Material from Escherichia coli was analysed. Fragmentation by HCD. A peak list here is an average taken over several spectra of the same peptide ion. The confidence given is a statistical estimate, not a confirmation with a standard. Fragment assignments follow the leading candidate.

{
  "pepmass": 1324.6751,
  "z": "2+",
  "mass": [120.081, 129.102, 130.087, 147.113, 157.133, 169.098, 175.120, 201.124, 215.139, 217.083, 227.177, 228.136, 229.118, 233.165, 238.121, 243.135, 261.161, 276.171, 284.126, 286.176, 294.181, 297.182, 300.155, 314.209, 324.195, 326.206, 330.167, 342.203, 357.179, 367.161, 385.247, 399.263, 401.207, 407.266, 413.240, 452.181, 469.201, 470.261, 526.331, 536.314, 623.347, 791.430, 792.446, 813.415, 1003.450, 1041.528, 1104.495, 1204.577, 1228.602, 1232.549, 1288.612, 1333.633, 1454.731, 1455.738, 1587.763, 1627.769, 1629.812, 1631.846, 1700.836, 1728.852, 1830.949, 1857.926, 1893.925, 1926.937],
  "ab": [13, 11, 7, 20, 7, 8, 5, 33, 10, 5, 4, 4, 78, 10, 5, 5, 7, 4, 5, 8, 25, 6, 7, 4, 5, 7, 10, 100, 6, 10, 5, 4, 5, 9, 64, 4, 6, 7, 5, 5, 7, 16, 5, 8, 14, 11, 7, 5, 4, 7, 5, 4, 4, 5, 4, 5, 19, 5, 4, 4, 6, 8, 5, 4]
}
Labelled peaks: y1 +K = 147.113, y2 +F = 294.181, y3 +L = 407.266, y4 +E = 536.314, y5 +S = 623.347, y7 +PA = 791.430, y9 +VE(+21.98) = 1041.528, y13 = 1454.731, b2 +DL = 229.118, b3 +L = 342.203, b4 +A = 413.240, b5 +I = 526.331, b18 = 1857.926, y1-H2O = 129.102, y1-NH3 = 130.087, y2-H2O = 276.171, b3-H2O = 324.195, a2 = 201.124, a3 = 314.209, a4 = 385.247, internal-PA = 169.098, internal-IT = 215.139, internal-SE = 217.083, internal-LL = 227.177, internal-NI = 228.136, internal-LF-CO = 233.165, internal-EL = 243.135, internal-LF = 261.161, internal-PGE = 284.126, internal-AIT = 286.176, internal-IAD = 300.155, internal-SEL = 330.167, internal-LAIT = 399.263, internal-ASEL = 401.207, internal-PGENA = 469.201, F immonium = 120.081, y7 M+1 = 792.446, y13 M+1 = 1455.738
Sequence: DLLAITPGENAVNIADVEPASELFK with a sodium ion in place of a proton (+21.982 Da); the site is not settled 99%
Protein: Glutamate synthase [NADPH] large chain (gltB, P09831)
Protein's organism: Escherichia coli